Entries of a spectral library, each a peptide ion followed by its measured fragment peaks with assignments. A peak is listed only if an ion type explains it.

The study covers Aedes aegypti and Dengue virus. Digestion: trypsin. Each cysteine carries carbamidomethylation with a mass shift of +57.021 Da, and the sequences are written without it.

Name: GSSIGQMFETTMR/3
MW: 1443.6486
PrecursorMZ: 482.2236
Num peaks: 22
101.0711 26 immonium Q
102.0553 75 immonium E
104.0532 183 immonium M
117.0661 69 a2
120.0809 999 immonium F
145.0606 35 b2
158.0919 62 y1-NH3
175.1189 241 y1
214.0817 82 b3-H2O
289.1297 280 y2-NH3
299.1707 77 internal IGQ
306.1594 77 y2
317.1245 171 internal GQM
327.1654 35 b4-H2O
407.2072 108 y3
508.2541 455 y4
619.2832 164 y5-H2O
637.2961 441 y5
784.3646 335 y6
897.3917 29 y7-H2O
915.3994 98 y7
1100.4772 73 y9
Chance of being right: 0.99

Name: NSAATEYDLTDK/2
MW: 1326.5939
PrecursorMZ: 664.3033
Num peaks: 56
102.0550 47 immonium E
115.0863 27 internal AA-CO
129.1018 359 y1-H2O
130.0856 95 y1-NH3
131.0808 112 internal SA-CO
136.0747 56 immonium Y
143.0807 31 internal AA
147.1122 206 y1
155.0809 45 internal AT-H2O
159.0756 115 internal SA
173.0914 60 internal AT
174.0865 508 a2
184.0707 148 b2-H2O
185.0550 146 b2-NH3
202.0811 999 b2
203.1019 46 internal TE-CO
212.1015 30 internal SAA-H2O
213.0854 56 internal TE-H2O
230.1115 60 internal SAA
231.0963 110 internal TE
244.1274 63 y2-H2O
245.1240 97 a3
255.1074 246 b3-H2O
256.0912 245 b3-NH3
262.1388 190 y2
273.1178 642 b3
279.0958 32 internal YD
284.1222 47 internal ATE-H2O
302.1336 38 internal ATE
326.1451 29 b4-H2O
327.1282 51 b4-NH3
330.1637 35 internal DLT
344.1538 109 b4
363.1856 400 y3
373.1696 26 internal AATE
390.1292 44 internal EYD-H2O
392.1799 40 internal YDL
394.1609 16 internal TEY
408.1391 52 internal EYD
427.1898 44 b5-H2O
445.1980 29 b5
458.2599 54 y4-H2O
476.2692 347 y4
493.2283 42 internal YDLT
509.1840 100 internal TEYD
519.2402 44 y9-H2O^2
573.2885 26 y5-H2O
591.2968 250 y5
736.3512 37 y6-H2O
754.3578 507 y6
865.3869 109 y7-H2O
883.4002 314 y7
984.4465 668 y8
1055.4835 590 y9
1108.5050 64 y10-H2O
1126.5221 328 y10
Chance of being right: 0.99